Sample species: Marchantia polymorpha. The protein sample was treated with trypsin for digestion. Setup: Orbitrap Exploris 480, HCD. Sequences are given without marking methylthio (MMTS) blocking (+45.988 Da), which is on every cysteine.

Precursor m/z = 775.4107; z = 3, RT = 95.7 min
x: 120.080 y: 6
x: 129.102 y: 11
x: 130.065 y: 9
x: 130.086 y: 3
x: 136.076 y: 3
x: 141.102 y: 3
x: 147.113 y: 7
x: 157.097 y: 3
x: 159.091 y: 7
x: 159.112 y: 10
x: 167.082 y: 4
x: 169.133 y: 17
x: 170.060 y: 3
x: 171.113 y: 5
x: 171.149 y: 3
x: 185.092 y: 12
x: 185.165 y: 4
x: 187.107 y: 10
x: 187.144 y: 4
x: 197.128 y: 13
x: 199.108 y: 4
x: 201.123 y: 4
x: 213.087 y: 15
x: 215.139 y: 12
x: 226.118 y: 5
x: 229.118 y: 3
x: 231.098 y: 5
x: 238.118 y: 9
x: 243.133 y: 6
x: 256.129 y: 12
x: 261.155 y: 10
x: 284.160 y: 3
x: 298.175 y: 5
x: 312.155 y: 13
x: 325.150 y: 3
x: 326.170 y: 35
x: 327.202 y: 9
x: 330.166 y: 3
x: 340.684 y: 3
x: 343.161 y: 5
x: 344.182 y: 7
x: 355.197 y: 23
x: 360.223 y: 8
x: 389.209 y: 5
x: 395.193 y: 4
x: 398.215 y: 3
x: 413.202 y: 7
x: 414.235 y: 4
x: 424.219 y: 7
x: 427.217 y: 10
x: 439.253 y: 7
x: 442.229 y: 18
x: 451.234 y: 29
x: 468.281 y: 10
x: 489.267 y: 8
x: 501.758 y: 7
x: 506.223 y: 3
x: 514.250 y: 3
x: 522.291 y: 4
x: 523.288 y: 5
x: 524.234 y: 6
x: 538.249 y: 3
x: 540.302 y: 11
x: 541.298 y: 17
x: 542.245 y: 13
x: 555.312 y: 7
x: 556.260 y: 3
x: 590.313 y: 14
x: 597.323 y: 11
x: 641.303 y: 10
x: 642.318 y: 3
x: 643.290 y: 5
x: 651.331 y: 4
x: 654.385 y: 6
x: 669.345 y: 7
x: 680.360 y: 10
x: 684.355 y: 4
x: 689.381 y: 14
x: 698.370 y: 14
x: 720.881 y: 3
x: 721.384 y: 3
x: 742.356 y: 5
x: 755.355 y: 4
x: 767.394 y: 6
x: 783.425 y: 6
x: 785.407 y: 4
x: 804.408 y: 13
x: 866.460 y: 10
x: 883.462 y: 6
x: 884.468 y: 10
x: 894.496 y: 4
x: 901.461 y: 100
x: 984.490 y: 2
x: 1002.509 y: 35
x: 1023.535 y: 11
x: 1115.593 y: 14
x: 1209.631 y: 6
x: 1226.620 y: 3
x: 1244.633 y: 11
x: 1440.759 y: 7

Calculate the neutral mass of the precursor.
Computed: 2323.210 Da. Method: (m/z − 1.00728) × 3.

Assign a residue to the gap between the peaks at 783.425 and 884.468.
Gap: 101.043 | Match: threonine (T) | Residue mass: 101.048

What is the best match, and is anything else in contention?
VSPSAVIETPVEITPDVTEVNK (0.99)

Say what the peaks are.
y8 at 901.46, y9 at 1002.51, int(PVE) at 326.17, y8^2 at 451.23, int(PSAV) at 355.20, b5 at 442.23, b6 at 541.30, int(PV-CO) at 169.13, int(PD) at 213.09, y6 at 689.38, y10 at 1115.59, y5 at 590.31, int(PV) at 197.13, y7 at 804.41, int(PDV) at 312.16, int(PDVTE) at 542.25, int(PSA) at 256.13, int(SP) at 185.09, int(IT) at 215.14, y11 at 1244.63, y1-H2O at 129.10, int(PVEIT) at 540.30, int(PSAVIE) at 597.32, b2 at 187.11, int(PSAVI) at 468.28, int(ETPV) at 427.22, b9-H2O at 866.46, a2 at 159.11, b9 at 884.47, y2 at 261.16, int(PSA-H2O) at 238.12, y3 at 360.22, y4 at 489.27, y13 at 1440.76, int(TPDV) at 413.20, b5-H2O at 424.22, y1 at 147.11, int(IET) at 344.18, int(PVEI) at 439.25, y9^2 at 501.76, b8 at 783.43, int(IE) at 243.13, b12 at 1209.63, b7 at 654.39, int(EVN) at 343.16, int(TPV) at 298.18, b6-H2O at 523.29, int(ET) at 231.10, int(AV) at 171.11, int(TP) at 199.11, a5 at 414.24, int(IT-CO) at 187.14, int(VT) at 201.12, int(SP-H2O) at 167.08, int(VTE) at 330.17, int(SP-CO) at 157.10, y11-H2O at 1226.62, y13^2 M+1 at 721.38, y1-NH3 at 130.09, y13^2 at 720.88, int(EVN-H2O) at 325.15, b3 at 284.16, int(VE) at 229.12, y9-H2O at 984.49

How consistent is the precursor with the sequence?
Against the calculated m/z of 775.4126, the error is -2.4 ppm.

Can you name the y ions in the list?
y1, y2, y3, y4, y5, y6, y7, y8, y9, y10, y11 and y13.